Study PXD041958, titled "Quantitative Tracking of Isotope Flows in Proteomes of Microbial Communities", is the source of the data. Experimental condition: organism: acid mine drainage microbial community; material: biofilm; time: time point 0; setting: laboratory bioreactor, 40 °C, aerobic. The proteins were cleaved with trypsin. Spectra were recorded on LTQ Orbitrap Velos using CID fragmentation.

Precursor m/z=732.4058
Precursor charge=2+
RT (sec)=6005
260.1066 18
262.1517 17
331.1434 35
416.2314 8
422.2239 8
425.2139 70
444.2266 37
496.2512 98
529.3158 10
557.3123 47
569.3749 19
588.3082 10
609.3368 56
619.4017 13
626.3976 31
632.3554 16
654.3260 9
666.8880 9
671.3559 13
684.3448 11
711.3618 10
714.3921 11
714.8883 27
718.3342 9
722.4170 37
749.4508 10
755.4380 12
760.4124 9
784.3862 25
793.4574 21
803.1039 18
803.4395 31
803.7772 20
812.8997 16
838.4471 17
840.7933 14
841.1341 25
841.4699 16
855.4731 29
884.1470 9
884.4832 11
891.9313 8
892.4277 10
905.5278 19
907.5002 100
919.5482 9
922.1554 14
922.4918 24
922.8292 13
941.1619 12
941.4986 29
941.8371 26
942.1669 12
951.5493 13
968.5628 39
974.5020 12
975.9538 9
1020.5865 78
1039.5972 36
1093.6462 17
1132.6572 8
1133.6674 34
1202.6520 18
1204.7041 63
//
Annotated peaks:
y2 +SR 262.15
y3 +Y 425.21
y4 +A 496.25
y5 +L 609.34
y6 +L 722.42
y7 +A 793.46
y8 +N 907.50
y9 +I 1020.59
y10 +L 1133.67
y11 +A 1204.70
y12(2+) +Q 666.89
b2 +MQ 260.11
b3 +A 331.14
b4 +L 444.23
b5 +I 557.31
b6 +N 671.36
b8 +AL 855.47
b9 +L 968.56
b10 +A 1039.60
b11 +Y 1202.65
b6-NH3 654.33
b8-NH3 838.45
a4 416.23
a5 529.32
Putative IDs:
* MQALINALLAYSR	0.99
PTMs: none | Mass error: +0.3 ppm | Intensity explained: 59% | Bond coverage: 11 of 12 | Observed mass: 1462.797 Da | Residues the ladder does not order: S12-R13